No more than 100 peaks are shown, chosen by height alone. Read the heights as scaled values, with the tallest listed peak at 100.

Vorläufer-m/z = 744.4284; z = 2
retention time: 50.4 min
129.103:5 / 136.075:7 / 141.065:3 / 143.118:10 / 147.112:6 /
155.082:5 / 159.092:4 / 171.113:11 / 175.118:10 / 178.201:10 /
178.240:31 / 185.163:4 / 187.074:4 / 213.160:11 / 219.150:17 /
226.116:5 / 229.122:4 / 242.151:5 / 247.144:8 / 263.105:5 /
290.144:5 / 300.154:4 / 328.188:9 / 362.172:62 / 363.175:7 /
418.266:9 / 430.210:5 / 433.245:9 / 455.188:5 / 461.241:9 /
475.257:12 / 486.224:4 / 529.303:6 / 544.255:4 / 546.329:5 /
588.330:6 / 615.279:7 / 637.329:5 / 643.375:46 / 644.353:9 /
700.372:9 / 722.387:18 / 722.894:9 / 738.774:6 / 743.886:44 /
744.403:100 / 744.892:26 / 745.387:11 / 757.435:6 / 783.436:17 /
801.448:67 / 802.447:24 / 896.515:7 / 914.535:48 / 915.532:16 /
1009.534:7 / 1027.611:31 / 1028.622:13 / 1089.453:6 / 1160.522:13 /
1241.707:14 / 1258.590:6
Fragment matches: 147.11 -> y1 | 418.27 -> y4 | 546.33 -> y5 | 643.38 -> y6 | 801.45 -> y8 | 914.54 -> y9 | 1027.61 -> y10 | 1241.71 -> y12 | 247.14 -> b2 | 362.17 -> b3 | 461.24 -> b4 | 129.10 -> y1-H2O | 529.30 -> y5-NH3 | 783.44 -> y8-H2O | 896.52 -> y9-H2O | 219.15 -> a2 | 433.25 -> a4 | 143.12 -> LG-CO internal | 171.11 -> LG internal | 185.16 -> VL-CO internal | 213.16 -> VL internal | 263.11 -> FD internal | 328.19 -> DVL internal | 475.26 -> FDVL internal | 363.18 -> b3 iso1 | 802.45 -> y8 iso1 | 915.53 -> y9 iso1 | 1028.62 -> y10 iso1
Interpretation: VFDVLLGTPQTGLK
Est. probability: 99%
Error: +1.8 ppm; Explained intensity: 55%; Cleavages seen: 9 of 13; Order not fixed by the main ion series: V1-F2, G7-T8, T11-L13

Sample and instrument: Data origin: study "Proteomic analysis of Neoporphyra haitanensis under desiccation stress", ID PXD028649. Species of origin: Pyropia haitanensis. Sample conditions: material: thalli; treatment: desiccation to 5% relative water content. Digestion was done with trypsin. Measured on Orbitrap Fusion Lumos (HCD).